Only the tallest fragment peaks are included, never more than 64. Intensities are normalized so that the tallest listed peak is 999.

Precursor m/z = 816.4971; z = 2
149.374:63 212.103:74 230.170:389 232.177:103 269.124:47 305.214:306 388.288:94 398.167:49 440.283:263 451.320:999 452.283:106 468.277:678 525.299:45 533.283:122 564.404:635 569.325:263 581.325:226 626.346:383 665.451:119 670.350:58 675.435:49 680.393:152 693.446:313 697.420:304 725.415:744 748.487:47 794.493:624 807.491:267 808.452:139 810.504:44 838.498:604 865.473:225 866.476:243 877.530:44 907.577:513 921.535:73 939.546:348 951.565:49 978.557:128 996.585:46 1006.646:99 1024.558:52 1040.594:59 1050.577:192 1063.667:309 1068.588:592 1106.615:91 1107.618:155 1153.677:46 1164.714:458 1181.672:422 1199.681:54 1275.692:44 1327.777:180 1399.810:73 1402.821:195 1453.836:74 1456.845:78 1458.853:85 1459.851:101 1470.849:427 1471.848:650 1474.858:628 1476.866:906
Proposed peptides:
#1 [+304.2071]-YTGVLTELK[+304.2071], secure, 99%
Theoretical neutral mass: 1630.9791 Da; Precursor error: +0.3 ppm; Matched intensity: 60%; Cleavages seen: 8 of 8; Protein match: Glycine dehydrogenase (decarboxylating), mitochondrial (GLDC, P23378); Protein positions: 239-247; Organism: Homo sapiens; Residues whose order the peaks leave open: none
What each peak is:
149.374 63 ?
212.103 74 ?
230.170 389 ?
232.177 103 ?
269.124 47 ?
305.214 306 whole tag
388.288 94 ?
398.167 49 ?
440.283 263 a1+
451.320 999 y1+
452.283 106 ?
468.277 678 b1+
525.299 45 ?
533.283 122 ?
564.404 635 y2+
569.325 263 b2+
581.325 226 ?
626.346 383 b3+
665.451 119 ?
670.350 58 ?
675.435 49 y3-H2O+
680.393 152 ?
693.446 313 y3+
697.420 304 a4+
725.415 744 b4+
748.487 47 ?
794.493 624 y4+
807.491 267 prec-H2O++
808.452 139 ?
810.504 44 a5+
838.498 604 b5+
865.473 225 ?
866.476 243 ?
877.530 44 ?
907.577 513 y5+
921.535 73 b6-H2O+
939.546 348 b6+
951.565 49 ?
978.557 128 ?
996.585 46 ?
1006.646 99 y6+
1024.558 52 ?
1040.594 59 a7+
1050.577 192 b7-H2O+
1063.667 309 y7+
1068.588 592 b7+
1106.615 91 ?
1107.618 155 ?
1153.677 46 a8+
1164.714 458 y8+
1181.672 422 b8+
1199.681 54 ?
1275.692 44 ?
1327.777 180 ?
1399.810 73 ?
1402.821 195 ?
1453.836 74 ?
1456.845 78 ?
1458.853 85 ?
1459.851 101 ?
1470.849 427 ?
1471.848 650 ?
1474.858 628 ?
1476.866 906 ?
Another precursor seems to contribute: [+304.2071]-FEVQGLQPNGEEM[+15.9949]TLK[+304.2071], 3+, precursor 815.44. Ions: 581.325 is b2+; 665.451 is y3+; 680.393 is b3+; 808.452 is b4+; 865.473 is b5+; 978.557 is b6+; 1106.615 is b7+

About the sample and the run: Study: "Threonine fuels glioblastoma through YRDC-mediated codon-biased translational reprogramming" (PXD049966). The analysed material came from Homo sapiens. Sample details: strain: GSC456; material: glioblastoma stem cells; health: glioblastoma; fraction: 04. The protease used was trypsin. Peptides were fragmented with HCD and the spectra were recorded on Orbitrap Fusion Lumos.